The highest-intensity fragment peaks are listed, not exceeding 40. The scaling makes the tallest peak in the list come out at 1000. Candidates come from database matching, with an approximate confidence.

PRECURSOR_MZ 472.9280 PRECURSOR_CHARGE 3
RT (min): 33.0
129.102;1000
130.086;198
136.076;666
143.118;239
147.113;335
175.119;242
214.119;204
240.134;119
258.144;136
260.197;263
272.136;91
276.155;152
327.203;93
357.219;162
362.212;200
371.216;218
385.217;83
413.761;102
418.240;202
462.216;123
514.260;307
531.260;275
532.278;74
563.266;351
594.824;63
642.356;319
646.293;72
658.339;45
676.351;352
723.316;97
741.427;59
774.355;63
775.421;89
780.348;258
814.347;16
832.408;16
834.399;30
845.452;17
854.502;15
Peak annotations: 147.11 [y1], 276.16 [y2], 462.22 [y4], 563.27 [y5], 676.35 [y6], 775.42 [y7], 272.14 [b2], 385.22 [b3], 514.26 [b4], 642.36 [b5], 741.43 [b6], 371.22 [b6²⁺], 854.50 [b7], 129.10 [y1-H2O], 130.09 [y1-NH3], 258.14 [y2-H2O], 658.34 [y6-H2O], 362.21 [b6-H2O²⁺], 357.22 [a3]
Best hit: RDLEKVLTGEEK (secure, 99%)
PTMs: none
Elemental formula: C60H105N17O22
Precursor error: +0.1 ppm
Backbone bonds with an ion: 9 of 11
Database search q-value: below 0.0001
From protein: Protein IWS1 homolog (Iws1, Q8C1D8)
Residues: 675-686
Species: Mus musculus
Observed mass: 1415.762 Da
Order not fixed by the main ion series: R1-D2, G9-E10

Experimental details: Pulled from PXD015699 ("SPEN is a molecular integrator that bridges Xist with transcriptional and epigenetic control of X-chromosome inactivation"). The sample is from Mus musculus. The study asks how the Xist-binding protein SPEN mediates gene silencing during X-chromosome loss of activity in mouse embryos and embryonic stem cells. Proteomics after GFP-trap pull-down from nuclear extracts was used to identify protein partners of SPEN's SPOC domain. Experimental condition: material: nuclear extract; extract: GFP-trap immunoprecipitate. The protease used was trypsin. For these measurements the instrument was Q Exactive HF-X and fragmentation was done by HCD.